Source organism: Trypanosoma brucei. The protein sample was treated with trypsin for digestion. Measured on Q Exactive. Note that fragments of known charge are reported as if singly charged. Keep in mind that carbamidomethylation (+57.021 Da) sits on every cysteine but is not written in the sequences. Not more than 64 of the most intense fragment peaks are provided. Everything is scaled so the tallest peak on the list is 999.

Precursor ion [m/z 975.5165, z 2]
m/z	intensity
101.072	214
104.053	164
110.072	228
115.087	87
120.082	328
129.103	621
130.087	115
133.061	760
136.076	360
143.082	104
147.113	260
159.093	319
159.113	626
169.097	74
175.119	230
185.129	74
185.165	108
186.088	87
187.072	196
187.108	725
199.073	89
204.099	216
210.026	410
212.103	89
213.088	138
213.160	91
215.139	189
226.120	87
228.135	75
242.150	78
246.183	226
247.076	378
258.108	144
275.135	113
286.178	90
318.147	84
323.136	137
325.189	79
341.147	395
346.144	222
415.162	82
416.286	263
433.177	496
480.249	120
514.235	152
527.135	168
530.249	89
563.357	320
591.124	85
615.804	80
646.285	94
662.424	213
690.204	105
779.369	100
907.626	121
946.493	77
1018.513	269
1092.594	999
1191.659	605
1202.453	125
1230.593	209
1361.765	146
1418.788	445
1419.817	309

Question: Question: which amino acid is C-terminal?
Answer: Lysine, i.e. K.

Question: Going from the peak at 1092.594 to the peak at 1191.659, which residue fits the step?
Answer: gap=99.065; residue=valine (V); residue mass=99.068

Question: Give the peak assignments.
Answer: immonium M at 104.053, immonium F at 120.082, y1-H2O+ at 129.103, y1-NH3+ at 130.087, y1+ at 147.113, a2+ at 159.113, b2-H2O+ at 169.097, internal-LV-CO at 185.165, b2+ at 187.108, internal-LV at 213.160, internal-GGL at 228.135, y2+ at 246.183, internal-MD at 247.076, b3+ at 318.147, internal-VMD at 346.144, b4-H2O+ at 415.162, y4+ at 416.286, b4+ at 433.177, b5-H2O+ at 514.235, y5+ at 563.357, b7+ at 646.285, y6+ at 662.424, y10+ at 1092.594, y11+ at 1191.659, y13+ at 1361.765, y14+ at 1418.788

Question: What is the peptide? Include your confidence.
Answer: SVMDVGGLVSDDIVFGIVK (almost certain, 99%)